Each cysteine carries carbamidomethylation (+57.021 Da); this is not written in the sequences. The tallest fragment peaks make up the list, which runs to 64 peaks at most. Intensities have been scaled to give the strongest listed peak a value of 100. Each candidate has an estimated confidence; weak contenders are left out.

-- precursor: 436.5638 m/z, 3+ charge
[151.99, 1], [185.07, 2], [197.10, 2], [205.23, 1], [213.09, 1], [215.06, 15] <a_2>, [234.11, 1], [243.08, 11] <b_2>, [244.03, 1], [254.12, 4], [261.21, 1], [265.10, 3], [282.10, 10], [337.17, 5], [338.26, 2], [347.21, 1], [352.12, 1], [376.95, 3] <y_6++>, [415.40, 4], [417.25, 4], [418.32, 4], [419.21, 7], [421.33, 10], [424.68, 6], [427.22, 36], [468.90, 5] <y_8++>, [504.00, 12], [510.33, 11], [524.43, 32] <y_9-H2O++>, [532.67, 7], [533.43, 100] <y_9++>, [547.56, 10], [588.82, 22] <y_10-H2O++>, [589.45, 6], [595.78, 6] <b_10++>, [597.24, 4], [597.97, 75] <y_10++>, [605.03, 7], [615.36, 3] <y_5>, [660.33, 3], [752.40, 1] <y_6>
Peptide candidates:
* LEEALHK[Label:2H(4)]YDSV (0.99)
Monoisotopic mass: 1306.6707 Da | Precursor error: -0.9 ppm | Matched intensity: 62% | Precursor neutral mass: 1306.670 Da | Residues whose order the peaks leave open: A4-L5, K7-S10

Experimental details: The sample under study is from Homo sapiens. Sample details: strain: Flp-In T-REx 293; material: cells; time: 3 h induction. Digestion of the proteins employed trypsin. Run on LTQ Orbitrap Elite. Low-resolution MS/MS; allow 0.5 m/z on fragment masses.